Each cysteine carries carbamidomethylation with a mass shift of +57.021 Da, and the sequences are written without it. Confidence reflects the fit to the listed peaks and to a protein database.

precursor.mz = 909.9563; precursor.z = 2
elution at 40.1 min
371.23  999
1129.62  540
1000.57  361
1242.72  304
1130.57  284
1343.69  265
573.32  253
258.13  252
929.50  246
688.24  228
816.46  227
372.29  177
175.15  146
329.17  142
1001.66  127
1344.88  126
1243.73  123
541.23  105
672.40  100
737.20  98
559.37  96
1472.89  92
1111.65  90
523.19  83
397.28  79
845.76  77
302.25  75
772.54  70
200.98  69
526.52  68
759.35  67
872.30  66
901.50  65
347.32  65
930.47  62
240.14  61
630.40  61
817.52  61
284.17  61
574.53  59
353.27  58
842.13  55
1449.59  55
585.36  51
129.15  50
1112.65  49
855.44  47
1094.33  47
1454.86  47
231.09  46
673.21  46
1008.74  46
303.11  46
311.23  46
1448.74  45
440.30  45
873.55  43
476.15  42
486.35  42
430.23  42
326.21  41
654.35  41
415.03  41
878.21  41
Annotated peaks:
- 371.23: y3
- 1129.62: y10
- 1000.57: y9
- 1242.72: y11
- 1130.57: y10 iso1
- 1343.69: y12
- 573.32: y5
- 258.13: b3-H2O
- 929.50: y8
- 688.24: y6
- 816.46: y7
- 372.29: y3 iso1
- 175.15: y1 or b2
- 329.17: b4-H2O
- 1001.66: y9 iso1
- 1344.88: y12 iso1
- 1243.73: y11 iso1
- 672.40: b7-H2O or y12²⁺
- 737.20: y13²⁺
- 559.37: b6-H2O
- 1472.89: y13
- 1111.65: y10-H2O
- 772.54: y14²⁺
- 347.32: b4
- 930.47: y8 iso1
- 817.52: y7 iso1
- 353.27: y3-H2O
- 1454.86: y13-H2O
- 1448.74: b14
- 476.15: b5
- 486.35: y4
ID: SSTAETIEALKDSDPVR [very high]
Modified residues: none
Chemical formula: C75H127N21O31
Share of listed intensity explained: 75%
Backbone bonds with an ion: 12 of 16
Stretches of unproven order: S1-T3, P15-R17

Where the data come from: In terms of species, the sample is from Synechococcus sp. The study asks whether a type IV pilus helps marine picocyanobacteria stay suspended in the water column. Exoproteomes and cellular proteomes of wild-type Synechococcus sp. WH7803 were compared with a pili deletion mutant grown in ASW medium under optimal conditions. Experimental condition: strain: WH7803; genotype: wild type; medium: ASW medium. The peptides come from proteins digested with trypsin. Mass spectrometer Orbitrap Fusion, fragmentation HCD. Fragment m/z values are accurate only to about 0.5.